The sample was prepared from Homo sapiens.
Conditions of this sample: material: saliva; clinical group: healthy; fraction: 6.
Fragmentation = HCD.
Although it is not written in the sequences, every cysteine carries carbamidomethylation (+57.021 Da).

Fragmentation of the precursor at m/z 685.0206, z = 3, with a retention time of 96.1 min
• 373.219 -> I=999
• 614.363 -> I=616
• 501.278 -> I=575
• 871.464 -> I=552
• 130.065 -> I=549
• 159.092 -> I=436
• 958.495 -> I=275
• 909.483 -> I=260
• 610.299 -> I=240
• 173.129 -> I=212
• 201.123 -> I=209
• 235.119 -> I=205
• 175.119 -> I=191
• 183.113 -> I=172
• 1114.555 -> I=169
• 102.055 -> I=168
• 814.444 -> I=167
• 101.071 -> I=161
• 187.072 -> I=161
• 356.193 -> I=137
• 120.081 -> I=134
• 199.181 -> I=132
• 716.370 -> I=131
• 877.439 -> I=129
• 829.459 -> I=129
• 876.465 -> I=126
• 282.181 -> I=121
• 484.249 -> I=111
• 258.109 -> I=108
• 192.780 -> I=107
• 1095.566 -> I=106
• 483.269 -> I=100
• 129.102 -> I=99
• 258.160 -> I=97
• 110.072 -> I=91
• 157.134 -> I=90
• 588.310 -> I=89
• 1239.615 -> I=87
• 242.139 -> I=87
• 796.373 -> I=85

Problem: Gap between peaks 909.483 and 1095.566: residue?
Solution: That is a gap of 186.083, so it matches tryptophan (W) (residue mass 186.079).

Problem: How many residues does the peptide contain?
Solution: 18 residues long.

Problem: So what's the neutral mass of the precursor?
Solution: 2052.040 Da, i.e. (m/z − 1.00728) × 3.

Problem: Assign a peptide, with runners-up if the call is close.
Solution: VTVPHFLDWSGEALQPTR
Certainty: confident

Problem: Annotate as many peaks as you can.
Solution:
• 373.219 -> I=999 y(3)
• 614.363 -> I=616 y(5)
• 501.278 -> I=575 y(4)
• 871.464 -> I=552 y(8)
• 130.065 -> I=549 n/a
• 159.092 -> I=436 imm. W
• 958.495 -> I=275 y(9)
• 909.483 -> I=260 b(8)
• 610.299 -> I=240 int(PHFLD)
• 173.129 -> I=212 a(2)
• 201.123 -> I=209 b(2)
• 235.119 -> I=205 int(PH)
• 175.119 -> I=191 y(1)
• 183.113 -> I=172 b(2)-H2O
• 1114.555 -> I=169 n/a
• 102.055 -> I=168 imm. E
• 814.444 -> I=167 y(7)
• 101.071 -> I=161 imm. Q
• 187.072 -> I=161 int(GE)
• 356.193 -> I=137 y(3)-NH3
• 120.081 -> I=134 imm. F
• 199.181 -> I=132 n/a
• 716.370 -> I=131 n/a
• 877.439 -> I=129 y(15)++
• 829.459 -> I=129 n/a
• 876.465 -> I=126 n/a
• 282.181 -> I=121 b(3)-H2O
• 484.249 -> I=111 y(4)-NH3
• 258.109 -> I=108 int(GEA)
• 192.780 -> I=107 n/a
• 1095.566 -> I=106 b(9)
• 483.269 -> I=100 y(4)-H2O
• 129.102 -> I=99 n/a
• 258.160 -> I=97 n/a
• 110.072 -> I=91 imm. H
• 157.134 -> I=90 n/a
• 588.310 -> I=89 n/a
• 1239.615 -> I=87 b(11)
• 242.139 -> I=87 y(4)-H2O++
• 796.373 -> I=85 int(PHFLDW)

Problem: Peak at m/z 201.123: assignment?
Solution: The identity of the m/z 201.123 peak is b(2): the first 2 residues (VT), charge 1+.